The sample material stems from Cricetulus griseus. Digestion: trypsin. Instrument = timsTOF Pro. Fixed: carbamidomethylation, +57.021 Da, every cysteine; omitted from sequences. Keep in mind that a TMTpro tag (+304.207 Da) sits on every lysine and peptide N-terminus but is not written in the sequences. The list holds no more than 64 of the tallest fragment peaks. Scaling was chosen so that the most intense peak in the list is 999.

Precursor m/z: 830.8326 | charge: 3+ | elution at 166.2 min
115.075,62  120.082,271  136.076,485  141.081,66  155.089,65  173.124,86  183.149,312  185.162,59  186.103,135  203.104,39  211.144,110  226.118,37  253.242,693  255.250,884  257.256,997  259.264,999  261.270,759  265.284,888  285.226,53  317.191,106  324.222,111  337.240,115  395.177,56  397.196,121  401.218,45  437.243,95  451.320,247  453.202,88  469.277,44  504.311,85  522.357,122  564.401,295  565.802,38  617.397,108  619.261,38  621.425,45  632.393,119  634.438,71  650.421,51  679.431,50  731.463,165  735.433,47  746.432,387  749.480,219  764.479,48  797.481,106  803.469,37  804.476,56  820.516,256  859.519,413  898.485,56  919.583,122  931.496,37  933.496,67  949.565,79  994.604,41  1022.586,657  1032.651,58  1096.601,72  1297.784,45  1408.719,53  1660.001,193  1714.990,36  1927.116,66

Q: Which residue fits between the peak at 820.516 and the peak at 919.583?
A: A residue mass of 99.068, that of valine (V), matches the observed gap of 99.067.

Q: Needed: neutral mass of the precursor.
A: 2489.476 Da, from (m/z − 1.00728) × 3.

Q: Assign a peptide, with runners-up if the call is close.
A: AQLELYPEPLLVANAIK
Assignment confidence: 0.99

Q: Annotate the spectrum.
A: {"y1": 451.32, "y2": 564.40, "y4": 749.48, "y5": 820.52, "y6": 919.58, "b2": 504.31, "b3": 617.40, "b4": 746.43, "b5": 859.52, "b6": 1022.59, "b15": 1927.12, "immonium Y": 136.08}